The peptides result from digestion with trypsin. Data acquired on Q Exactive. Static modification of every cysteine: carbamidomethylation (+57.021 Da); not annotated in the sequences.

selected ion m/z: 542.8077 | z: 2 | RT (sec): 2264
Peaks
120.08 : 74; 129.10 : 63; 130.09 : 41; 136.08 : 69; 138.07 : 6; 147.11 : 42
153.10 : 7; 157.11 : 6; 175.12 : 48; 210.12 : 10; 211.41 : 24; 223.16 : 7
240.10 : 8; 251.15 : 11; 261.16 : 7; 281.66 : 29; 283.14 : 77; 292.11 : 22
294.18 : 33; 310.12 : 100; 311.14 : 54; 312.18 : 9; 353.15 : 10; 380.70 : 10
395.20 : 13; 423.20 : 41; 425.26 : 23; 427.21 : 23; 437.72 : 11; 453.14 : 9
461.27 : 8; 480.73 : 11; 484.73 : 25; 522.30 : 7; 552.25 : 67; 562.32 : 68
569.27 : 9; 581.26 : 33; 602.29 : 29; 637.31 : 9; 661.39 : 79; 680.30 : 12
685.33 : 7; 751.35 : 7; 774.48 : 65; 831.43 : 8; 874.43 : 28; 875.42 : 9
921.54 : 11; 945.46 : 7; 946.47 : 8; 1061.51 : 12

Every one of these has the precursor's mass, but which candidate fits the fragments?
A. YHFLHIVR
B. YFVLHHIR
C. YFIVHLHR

C (YFIVHLHR).

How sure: secure
Fragment annotation: 661.39 [y5], 283.14 [a2], 120.08 [imm(F)], 136.08 [imm(Y)], 562.32 [y4], 774.48 [y6], 311.14 [b2], 175.12 [y1], 281.66 [y4 2+], 425.26 [y3], 921.54 [y7], 251.15 [internal-HL], 312.18 [y2], 461.27 [y7 2+], 223.16 [internal-HL-CO], 261.16 [internal-FI]